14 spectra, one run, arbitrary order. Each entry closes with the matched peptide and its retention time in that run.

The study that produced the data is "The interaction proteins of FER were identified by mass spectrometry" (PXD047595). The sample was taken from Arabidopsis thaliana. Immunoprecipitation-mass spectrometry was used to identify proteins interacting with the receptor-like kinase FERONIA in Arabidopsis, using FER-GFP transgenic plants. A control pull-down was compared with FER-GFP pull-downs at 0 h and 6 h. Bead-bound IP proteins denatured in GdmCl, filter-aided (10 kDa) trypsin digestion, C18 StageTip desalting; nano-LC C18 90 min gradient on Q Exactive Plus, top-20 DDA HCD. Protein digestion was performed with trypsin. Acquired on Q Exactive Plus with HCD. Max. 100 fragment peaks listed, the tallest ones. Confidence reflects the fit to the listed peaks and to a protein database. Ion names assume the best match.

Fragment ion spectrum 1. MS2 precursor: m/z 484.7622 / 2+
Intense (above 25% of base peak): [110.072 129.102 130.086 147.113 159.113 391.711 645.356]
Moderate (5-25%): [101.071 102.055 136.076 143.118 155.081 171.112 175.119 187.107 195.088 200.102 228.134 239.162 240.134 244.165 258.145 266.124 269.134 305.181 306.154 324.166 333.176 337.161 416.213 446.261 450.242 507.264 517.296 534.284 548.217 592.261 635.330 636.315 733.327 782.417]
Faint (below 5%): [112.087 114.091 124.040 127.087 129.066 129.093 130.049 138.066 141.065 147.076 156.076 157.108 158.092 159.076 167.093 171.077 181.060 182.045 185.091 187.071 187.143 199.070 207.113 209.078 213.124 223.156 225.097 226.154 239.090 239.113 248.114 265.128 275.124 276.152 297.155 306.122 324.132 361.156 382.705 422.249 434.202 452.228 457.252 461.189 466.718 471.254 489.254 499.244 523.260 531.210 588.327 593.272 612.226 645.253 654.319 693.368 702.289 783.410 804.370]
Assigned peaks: y1 = 147.11 | y2 = 276.15 | y3 = 333.18 | y4 = 446.26 | y5 = 517.30 | y7 = 645.36 | y8 = 782.42 | y8^2+ = 391.71 | b2 = 187.11 | b3 = 324.17 | b5 = 452.23 | b6 = 523.26 | b8 = 693.37 | y1-H2O = 129.10 | y1-NH3 = 130.09 | y2-H2O = 258.15 | y8-H2O^2+ = 382.71 | b3-H2O = 306.15 | a2 = 159.11 | int GA-CO = 101.07 | int GA = 129.07 | int LG-CO = 143.12 | int GE-CO = 159.08 | int HG-CO = 167.09 | int LG = 171.11 | int GE = 187.07 | int HG = 195.09 | int GAA = 200.10 | int HGA = 266.12 | int HGAA = 337.16 | Imm-E = 102.06 | Imm-H = 110.07
Best match: SVHGAALGEK 99%
Eluted at 26.2 min

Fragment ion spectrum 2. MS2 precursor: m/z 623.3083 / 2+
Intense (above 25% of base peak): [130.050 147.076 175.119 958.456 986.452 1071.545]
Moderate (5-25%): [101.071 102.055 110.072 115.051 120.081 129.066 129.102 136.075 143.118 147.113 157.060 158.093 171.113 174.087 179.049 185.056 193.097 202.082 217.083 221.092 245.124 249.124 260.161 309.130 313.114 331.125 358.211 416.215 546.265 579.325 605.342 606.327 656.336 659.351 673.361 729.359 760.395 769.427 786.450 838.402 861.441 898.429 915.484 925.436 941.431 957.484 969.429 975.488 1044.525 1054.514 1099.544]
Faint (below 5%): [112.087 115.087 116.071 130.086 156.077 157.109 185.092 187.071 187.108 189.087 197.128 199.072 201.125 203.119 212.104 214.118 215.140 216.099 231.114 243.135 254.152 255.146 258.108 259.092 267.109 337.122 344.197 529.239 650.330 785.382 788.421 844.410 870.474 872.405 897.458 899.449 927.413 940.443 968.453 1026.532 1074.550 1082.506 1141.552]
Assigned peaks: y1 = 147.08 | y2 = 260.16 | y6 = 673.36 | y7 = 786.45 | y8 = 915.48 | y9 = 1044.53 | b2 = 202.08 | b3 = 331.13 | b6 = 729.36 | b9 = 986.45 | b10 = 1099.54 | y1-H2O = 129.07 | y1-NH3 = 130.05 | y2-NH3 = 243.14 | y6-NH3 = 656.34 | y7-NH3 = 769.43 | y9-H2O = 1026.53 | b2-NH3 = 185.06 | b3-H2O = 313.11 | b9-H2O = 968.45 | b9-NH3 = 969.43 | b10-NH3 = 1082.51 | a2 = 174.09 | a9 = 958.46 | a10 = 1071.55 | int EG = 187.07 | int SE-CO = 189.09 | int SE-H2O = 199.07 | int SE = 217.08 | int EGA = 258.11 | int EE = 259.09 | Imm-Q = 101.07 | Imm-E = 102.06 | Imm-R-NH3 = 112.09
Best match: NSEELREGAIQ 99%
Eluted at 47.5 min

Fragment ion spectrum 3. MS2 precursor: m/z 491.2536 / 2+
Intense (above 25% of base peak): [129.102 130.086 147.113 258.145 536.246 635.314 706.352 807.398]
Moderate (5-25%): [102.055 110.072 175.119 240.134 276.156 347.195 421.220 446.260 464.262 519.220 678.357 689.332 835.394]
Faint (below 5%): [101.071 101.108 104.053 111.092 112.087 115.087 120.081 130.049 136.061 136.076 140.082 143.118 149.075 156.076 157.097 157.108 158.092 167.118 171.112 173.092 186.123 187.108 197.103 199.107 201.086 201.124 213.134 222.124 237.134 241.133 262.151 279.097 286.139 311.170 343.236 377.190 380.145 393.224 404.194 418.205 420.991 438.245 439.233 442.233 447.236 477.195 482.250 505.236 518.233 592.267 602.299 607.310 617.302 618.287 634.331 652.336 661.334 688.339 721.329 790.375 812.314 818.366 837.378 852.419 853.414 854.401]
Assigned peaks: y1 = 147.11 | y2 = 276.16 | y3 = 347.20 | y4 = 446.26 | b3 = 421.22 | b4 = 536.25 | b5 = 635.31 | b6 = 706.35 | b7 = 835.39 | b7^2+ = 418.21 | y1-H2O = 129.10 | y1-NH3 = 130.09 | y2-H2O = 258.15 | b3-NH3 = 404.19 | b4-H2O = 518.23 | b4-NH3 = 519.22 | b5-H2O = 617.30 | b5-NH3 = 618.29 | b6-H2O = 688.34 | b6-NH3 = 689.33 | b7-NH3 = 818.37 | a3 = 393.22 | a6 = 678.36 | a7 = 807.40 | p-H2O^2+ = 482.25 | int VA-CO = 143.12 | int VA = 171.11 | int AE-CO = 173.09 | int AE = 201.09 | int YD = 279.10 | int DVA = 286.14 | int TYD = 380.15 | Imm-K = 101.11 | Imm-E = 102.06 | Imm-R-NH3 = 112.09 | Imm-Y = 136.08
Best match: RTYDVAEK 99%
Eluted at 27.9 min

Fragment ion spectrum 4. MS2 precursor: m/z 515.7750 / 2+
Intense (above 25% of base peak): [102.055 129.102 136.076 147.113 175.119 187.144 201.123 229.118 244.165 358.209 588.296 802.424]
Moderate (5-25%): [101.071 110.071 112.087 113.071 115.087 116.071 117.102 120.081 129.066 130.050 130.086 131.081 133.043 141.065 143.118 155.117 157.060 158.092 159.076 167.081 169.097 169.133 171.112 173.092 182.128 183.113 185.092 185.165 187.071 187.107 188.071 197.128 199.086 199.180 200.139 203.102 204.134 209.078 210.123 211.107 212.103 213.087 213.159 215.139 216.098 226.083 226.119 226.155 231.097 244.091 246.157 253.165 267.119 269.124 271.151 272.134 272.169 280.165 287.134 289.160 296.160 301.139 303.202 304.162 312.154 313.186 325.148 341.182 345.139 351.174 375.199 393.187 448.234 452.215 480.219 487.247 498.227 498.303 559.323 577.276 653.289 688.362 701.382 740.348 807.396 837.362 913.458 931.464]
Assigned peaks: y1 = 147.11 | y2 = 244.17 | y3 = 358.21 | y4 = 487.25 | y5 = 588.30 | y6 = 701.38 | y7 = 802.42 | y8 = 931.46 | b2 = 229.12 | y1-H2O = 129.10 | y1-NH3 = 130.09 | y2-H2O = 226.16 | y3-NH3 = 341.18 | y8-H2O = 913.46 | b2-H2O = 211.11 | b3-H2O = 312.15 | a2 = 201.12 | int TEN = 345.14 | Imm-E = 102.06
Best match: VETLTENPK 99%
Eluted at 36.8 min

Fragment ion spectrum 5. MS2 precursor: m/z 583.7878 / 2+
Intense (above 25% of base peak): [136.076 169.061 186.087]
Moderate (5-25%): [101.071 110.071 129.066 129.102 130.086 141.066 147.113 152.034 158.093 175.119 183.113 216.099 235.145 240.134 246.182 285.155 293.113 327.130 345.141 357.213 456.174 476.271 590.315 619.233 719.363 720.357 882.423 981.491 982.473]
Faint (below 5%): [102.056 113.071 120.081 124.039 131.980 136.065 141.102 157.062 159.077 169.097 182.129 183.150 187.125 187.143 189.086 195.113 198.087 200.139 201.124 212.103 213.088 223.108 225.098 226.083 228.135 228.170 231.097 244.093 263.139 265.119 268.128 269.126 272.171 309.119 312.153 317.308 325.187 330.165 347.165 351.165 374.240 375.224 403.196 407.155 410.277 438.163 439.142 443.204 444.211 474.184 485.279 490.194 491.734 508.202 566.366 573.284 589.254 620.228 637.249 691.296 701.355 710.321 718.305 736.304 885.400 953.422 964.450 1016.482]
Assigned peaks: y1 = 147.11 | y2 = 246.18 | y3 = 375.22 | y4 = 476.27 | y5 = 590.32 | y6 = 719.36 | y7 = 882.42 | y8 = 981.49 | b2 = 186.09 | b3 = 285.16 | y1-H2O = 129.10 | y1-NH3 = 130.09 | y2-H2O = 228.17 | y3-H2O = 357.21 | y5-NH3 = 573.28 | b2-NH3 = 169.06 | b3-NH3 = 268.13 | a2 = 158.09 | int NT-H2O = 198.09 | int QV-CO = 200.14 | int TE-H2O = 213.09 | int NT = 216.10 | int EN-H2O = 226.08 | int QV = 228.14 | int TE = 231.10 | int VY-CO = 235.15 | int EN = 244.09 | int VY = 263.14 | int YE-CO = 265.12 | int YE = 293.11 | int TEV-H2O = 312.15 | int ENT-H2O = 327.13 | int TEV = 330.17 | int ENT = 345.14 | int YEN = 407.16 | int NTEV = 444.21 | int ENTE = 474.18 | int YENT = 508.20 | Imm-Q = 101.07 | Imm-E = 102.06 | Imm-Y = 136.08
Best match: GQVYENTEVK 99%
Eluted at 38.7 min

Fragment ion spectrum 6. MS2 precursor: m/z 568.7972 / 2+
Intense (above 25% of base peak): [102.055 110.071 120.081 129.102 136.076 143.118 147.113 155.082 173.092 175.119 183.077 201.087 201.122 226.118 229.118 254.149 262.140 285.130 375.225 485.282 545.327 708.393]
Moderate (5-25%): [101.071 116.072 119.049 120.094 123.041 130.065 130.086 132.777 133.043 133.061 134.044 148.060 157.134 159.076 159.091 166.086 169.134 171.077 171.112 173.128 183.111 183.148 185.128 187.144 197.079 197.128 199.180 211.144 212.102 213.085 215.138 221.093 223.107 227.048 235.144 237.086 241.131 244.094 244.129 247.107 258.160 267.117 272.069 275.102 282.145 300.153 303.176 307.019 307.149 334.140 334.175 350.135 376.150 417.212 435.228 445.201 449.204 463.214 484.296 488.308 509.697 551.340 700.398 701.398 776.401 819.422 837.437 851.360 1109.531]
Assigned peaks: y1 = 147.11 | y2 = 262.14 | y3 = 375.23 | y4 = 488.31 | y5 = 545.33 | y6 = 708.39 | y7 = 837.44 | b2 = 201.09 | b3 = 300.15 | y1-H2O = 129.10 | y1-NH3 = 130.09 | y2-H2O = 244.13 | y7-H2O = 819.42 | b2-H2O = 183.08 | b3-H2O = 282.15 | a1 = 102.06 | a2 = 173.09 | int YGI = 334.18 | int EYG = 350.14 | int VEYG = 449.20 | Imm-Y = 136.08
Best match: EAVEYGIIDK 99%
Eluted at 65.8 min

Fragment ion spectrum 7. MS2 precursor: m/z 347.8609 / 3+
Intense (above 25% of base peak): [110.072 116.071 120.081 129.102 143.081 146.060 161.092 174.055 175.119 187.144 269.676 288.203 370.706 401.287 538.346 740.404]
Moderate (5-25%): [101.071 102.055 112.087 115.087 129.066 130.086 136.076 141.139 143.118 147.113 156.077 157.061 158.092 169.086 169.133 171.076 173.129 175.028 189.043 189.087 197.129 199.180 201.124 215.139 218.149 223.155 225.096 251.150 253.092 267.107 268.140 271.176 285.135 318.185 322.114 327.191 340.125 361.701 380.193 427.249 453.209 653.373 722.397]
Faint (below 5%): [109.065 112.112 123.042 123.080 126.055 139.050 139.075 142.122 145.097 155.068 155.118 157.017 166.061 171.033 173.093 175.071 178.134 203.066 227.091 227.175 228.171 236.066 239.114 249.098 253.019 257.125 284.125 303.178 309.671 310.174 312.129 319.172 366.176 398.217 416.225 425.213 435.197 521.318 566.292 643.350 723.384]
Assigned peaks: y1 = 175.12 | y2 = 288.20 | y3 = 401.29 | y4 = 538.35 | y4^2+ = 269.68 | y5 = 653.37 | y5^2+ = 327.19 | y6 = 740.40 | y6^2+ = 370.71 | y7^2+ = 427.25 | b2 = 189.09 | y1-NH3 = 158.09 | y2-NH3 = 271.18 | y4-NH3 = 521.32 | y5-H2O^2+ = 318.19 | y6-H2O = 722.40 | y6-NH3 = 723.38 | y6-H2O^2+ = 361.70 | b2-H2O = 171.08 | a2 = 161.09 | int LS-CO = 173.13 | int SD-CO = 175.07 | int TL-CO = 187.14 | int TL-H2O = 197.13 | int IL-CO = 199.18 | int LS = 201.12 | int SD = 203.07 | int TL = 215.14 | int HI-CO = 223.16 | int IL = 227.18 | int HI = 251.15 | int DH = 253.09 | int SDH-H2O = 322.11 | int SDH = 340.13 | int DHI = 366.18 | int LSDH = 453.21 | Imm-H = 110.07 | Imm-R-NH3 = 112.09
Best match: STLSDHILR 99%
Eluted at 55.9 min

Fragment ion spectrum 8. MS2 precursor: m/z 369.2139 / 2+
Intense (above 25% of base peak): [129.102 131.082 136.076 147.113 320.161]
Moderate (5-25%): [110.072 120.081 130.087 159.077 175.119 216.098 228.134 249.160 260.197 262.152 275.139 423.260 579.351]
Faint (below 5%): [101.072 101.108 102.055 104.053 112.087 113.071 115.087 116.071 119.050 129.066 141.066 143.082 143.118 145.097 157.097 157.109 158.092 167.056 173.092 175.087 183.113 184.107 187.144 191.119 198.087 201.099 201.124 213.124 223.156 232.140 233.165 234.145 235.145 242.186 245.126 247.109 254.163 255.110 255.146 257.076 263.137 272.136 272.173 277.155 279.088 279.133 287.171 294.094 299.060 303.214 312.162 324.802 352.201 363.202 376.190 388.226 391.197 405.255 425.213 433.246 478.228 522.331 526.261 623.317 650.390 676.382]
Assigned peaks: y1 = 147.11 | y2 = 260.20 | y3 = 423.26 | y4 = 522.33 | y5 = 579.35 | y6 = 650.39 | b2 = 159.08 | b3 = 216.10 | b5 = 478.23 | y1-H2O = 129.10 | y1-NH3 = 130.09 | y2-H2O = 242.19 | b2-H2O = 141.07 | b3-H2O = 198.09 | a2 = 131.08 | int AG-CO = 101.07 | int AG = 129.07 | int GV = 157.10 | int AGV = 228.13 | int VY-CO = 235.15 | int YL-CO = 249.16 | int VY = 263.14 | int YL = 277.16 | int GVY = 320.16 | int AGVY = 391.20 | int GVYL = 433.25 | Imm-K = 101.11 | Imm-Y = 136.08
Best match: SAGVYLK 99%
Eluted at 38.3 min

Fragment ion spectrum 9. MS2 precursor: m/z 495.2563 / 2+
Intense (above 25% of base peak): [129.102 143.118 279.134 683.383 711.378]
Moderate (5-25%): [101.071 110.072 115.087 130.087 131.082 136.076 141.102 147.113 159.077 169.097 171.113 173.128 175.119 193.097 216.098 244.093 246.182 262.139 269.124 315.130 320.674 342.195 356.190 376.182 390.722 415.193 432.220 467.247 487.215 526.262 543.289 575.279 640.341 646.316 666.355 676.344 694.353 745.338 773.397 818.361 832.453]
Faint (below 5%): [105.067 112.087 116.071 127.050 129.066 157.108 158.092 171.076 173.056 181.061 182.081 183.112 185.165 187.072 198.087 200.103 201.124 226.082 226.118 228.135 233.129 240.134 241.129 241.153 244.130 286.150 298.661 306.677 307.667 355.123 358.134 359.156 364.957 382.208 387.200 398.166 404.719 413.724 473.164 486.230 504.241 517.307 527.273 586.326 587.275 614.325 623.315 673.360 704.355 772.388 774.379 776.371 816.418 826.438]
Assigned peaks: y1 = 182.08 | y2 = 279.13 | y6 = 704.36 | b2 = 286.15 | b3 = 415.19 | b4 = 543.29 | b5 = 640.34 | b5^2+ = 320.67 | b6 = 711.38 | b6^2+ = 356.19 | b7^2+ = 404.72 | b2-NH3 = 269.12 | b3-NH3 = 398.17 | b4-NH3 = 526.26 | b5-NH3 = 623.32 | b6-NH3 = 694.35 | a3 = 387.20 | a6 = 683.38 | Imm-R-NH3 = 112.09 | Imm-Y = 136.08
Best match: REEKPAPY 98%
Eluted at 27.5 min

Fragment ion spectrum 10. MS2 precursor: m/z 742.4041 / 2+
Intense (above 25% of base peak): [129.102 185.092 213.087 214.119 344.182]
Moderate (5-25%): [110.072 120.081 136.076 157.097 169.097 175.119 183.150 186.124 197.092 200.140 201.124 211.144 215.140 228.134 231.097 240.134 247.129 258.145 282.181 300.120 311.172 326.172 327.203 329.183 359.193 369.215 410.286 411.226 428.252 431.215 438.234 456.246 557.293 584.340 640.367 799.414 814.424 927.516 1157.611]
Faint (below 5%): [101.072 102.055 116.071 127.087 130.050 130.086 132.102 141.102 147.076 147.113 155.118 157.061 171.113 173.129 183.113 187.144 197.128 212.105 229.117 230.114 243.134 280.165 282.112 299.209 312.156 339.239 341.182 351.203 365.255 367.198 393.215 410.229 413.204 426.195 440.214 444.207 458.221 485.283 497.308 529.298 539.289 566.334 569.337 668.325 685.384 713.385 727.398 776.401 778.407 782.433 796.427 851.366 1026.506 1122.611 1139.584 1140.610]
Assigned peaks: y1 = 132.10 | y2 = 247.13 | y3 = 344.18 | y4 = 431.22 | y8 = 799.41 | y9 = 927.52 | y11 = 1157.61 | b2 = 214.12 | b3 = 327.20 | b4 = 428.25 | b5 = 557.29 | b6 = 685.38 | b7 = 782.43 | b11 = 1140.61 | y2-H2O = 229.12 | y3-H2O = 326.17 | y4-H2O = 413.20 | y11-H2O = 1139.58 | b2-NH3 = 197.09 | b4-NH3 = 411.23 | b5-H2O = 539.29 | b11-H2O = 1122.61 | a2 = 186.12 | a3 = 299.21 | a5 = 529.30 | int PIA = 282.18 | int SPD = 300.12 | int NIT-H2O = 311.17 | int NIT = 329.18 | int KPI = 339.24 | int TEK-H2O = 341.18 | int TEK = 359.19 | int PIAS = 369.22 | int TEKP = 456.25 | int NITE = 458.22 | Imm-E = 102.06
Best match: VNITEKPIASSPDL 99%
Eluted at 70.8 min

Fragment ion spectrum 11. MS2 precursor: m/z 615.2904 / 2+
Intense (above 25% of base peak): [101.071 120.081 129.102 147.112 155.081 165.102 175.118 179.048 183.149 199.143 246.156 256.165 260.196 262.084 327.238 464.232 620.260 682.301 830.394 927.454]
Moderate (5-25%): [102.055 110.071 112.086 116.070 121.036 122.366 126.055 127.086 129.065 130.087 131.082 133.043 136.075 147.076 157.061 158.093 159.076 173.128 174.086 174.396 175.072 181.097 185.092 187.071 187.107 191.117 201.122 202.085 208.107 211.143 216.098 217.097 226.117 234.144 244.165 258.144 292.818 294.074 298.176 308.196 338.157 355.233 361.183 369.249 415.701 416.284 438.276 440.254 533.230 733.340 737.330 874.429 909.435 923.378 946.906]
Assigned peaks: y1 = 175.12 | y2 = 246.16 | y3 = 361.18 | y5 = 533.23 | y6 = 620.26 | y7 = 733.34 | y8 = 830.39 | y8^2+ = 415.70 | y9 = 927.45 | y9^2+ = 464.23 | b2 = 175.07 | y1-NH3 = 158.09 | y9-H2O = 909.44 | b2-H2O = 157.06 | a2 = 147.08 | int LSG = 258.14 | int PLS = 298.18 | int PPL = 308.20 | Imm-Q = 101.07 | Imm-R-NH3 = 112.09
Best match: SSQPPLSGDDAR 99%
Eluted at 36.6 min

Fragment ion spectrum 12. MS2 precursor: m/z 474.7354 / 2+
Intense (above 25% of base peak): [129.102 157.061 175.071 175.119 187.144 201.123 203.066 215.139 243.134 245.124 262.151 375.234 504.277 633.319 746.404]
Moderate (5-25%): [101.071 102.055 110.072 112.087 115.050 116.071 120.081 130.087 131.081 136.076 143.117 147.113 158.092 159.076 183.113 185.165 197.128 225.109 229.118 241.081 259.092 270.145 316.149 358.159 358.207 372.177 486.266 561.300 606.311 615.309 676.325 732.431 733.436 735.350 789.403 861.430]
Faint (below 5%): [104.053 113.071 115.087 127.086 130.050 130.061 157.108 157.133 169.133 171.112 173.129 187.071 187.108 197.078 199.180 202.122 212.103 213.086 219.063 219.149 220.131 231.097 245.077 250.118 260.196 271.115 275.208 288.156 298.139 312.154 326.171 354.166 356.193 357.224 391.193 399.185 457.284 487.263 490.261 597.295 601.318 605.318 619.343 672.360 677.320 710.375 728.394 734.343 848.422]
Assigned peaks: y1 = 175.12 | y2 = 262.15 | y3 = 375.23 | y4 = 504.28 | y5 = 633.32 | y6 = 746.40 | y7 = 861.43 | b2 = 203.07 | b3 = 316.15 | y1-H2O = 157.11 | y1-NH3 = 158.09 | y2-NH3 = 245.12 | y3-H2O = 357.22 | y3-NH3 = 358.21 | y4-H2O = 486.27 | y5-H2O = 615.31 | y6-H2O = 728.39 | b3-H2O = 298.14 | a2 = 175.07 | a3 = 288.16 | int IS-CO = 173.13 | int IS-H2O = 183.11 | int IS = 201.12 | int LE-CO = 215.14 | int DL = 229.12 | int EE-CO = 231.10 | int EE-H2O = 241.08 | int LE = 243.13 | int EE = 259.09 | int LEE-H2O = 354.17 | int DLE = 358.16 | int LEE = 372.18 | Imm-E = 102.06 | Imm-R-NH3 = 112.09
Best match: SDLEEISR 99%
Eluted at 49.2 min

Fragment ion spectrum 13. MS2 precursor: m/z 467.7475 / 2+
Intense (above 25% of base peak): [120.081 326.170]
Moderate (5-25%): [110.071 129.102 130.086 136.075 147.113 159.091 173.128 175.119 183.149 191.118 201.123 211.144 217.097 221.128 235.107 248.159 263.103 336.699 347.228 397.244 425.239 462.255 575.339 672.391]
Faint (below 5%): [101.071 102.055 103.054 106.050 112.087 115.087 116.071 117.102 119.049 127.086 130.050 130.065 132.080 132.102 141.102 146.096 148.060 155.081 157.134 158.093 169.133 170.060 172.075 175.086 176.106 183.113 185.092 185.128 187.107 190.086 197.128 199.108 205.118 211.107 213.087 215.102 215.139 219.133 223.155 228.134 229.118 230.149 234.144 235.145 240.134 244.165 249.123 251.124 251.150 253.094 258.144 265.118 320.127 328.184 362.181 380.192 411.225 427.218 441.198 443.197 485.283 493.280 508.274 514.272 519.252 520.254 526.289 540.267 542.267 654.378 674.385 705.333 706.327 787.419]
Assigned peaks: y1 = 147.11 | y2 = 248.16 | y3 = 347.23 | y4 = 462.26 | y5 = 575.34 | y6 = 672.39 | y6^2+ = 336.70 | y7 = 787.42 | b2 = 263.10 | y1-H2O = 129.10 | y1-NH3 = 130.09 | y2-H2O = 230.15 | y6-H2O = 654.38 | y6-NH3^2+ = 328.18 | a2 = 235.11 | int DPL = 326.17 | int PLDV = 425.24 | int DPLD = 441.20 | int PLDVT = 526.29 | Imm-F = 120.08
Best match: FDPLDVTK 99%
Eluted at 71.2 min

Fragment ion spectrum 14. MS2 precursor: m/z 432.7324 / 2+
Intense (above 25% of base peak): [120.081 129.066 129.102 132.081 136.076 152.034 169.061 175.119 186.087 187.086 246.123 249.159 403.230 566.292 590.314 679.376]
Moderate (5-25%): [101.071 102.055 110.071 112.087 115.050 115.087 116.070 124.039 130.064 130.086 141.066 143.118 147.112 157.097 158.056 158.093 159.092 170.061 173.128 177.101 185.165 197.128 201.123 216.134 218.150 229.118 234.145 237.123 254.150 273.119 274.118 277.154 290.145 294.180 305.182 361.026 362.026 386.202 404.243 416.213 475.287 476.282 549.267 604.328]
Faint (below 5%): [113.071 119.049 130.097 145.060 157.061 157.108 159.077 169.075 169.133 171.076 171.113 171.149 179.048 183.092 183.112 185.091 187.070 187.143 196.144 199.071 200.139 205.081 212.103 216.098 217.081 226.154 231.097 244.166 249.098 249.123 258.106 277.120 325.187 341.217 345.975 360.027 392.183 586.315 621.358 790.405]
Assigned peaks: y1 = 175.12 | y2 = 290.15 | y3 = 403.23 | y4 = 566.29 | y5 = 679.38 | b2 = 186.09 | y1-H2O = 157.11 | y2-NH3 = 273.12 | y3-NH3 = 386.20 | y4-NH3 = 549.27 | y6-NH3 = 790.41 | b2-NH3 = 169.06 | a2 = 158.09 | int YID = 392.18 | Imm-Q = 101.07 | Imm-R-NH3 = 112.09 | Imm-Y = 136.08
Best match: GQIYIDR 99%
Eluted at 46.7 min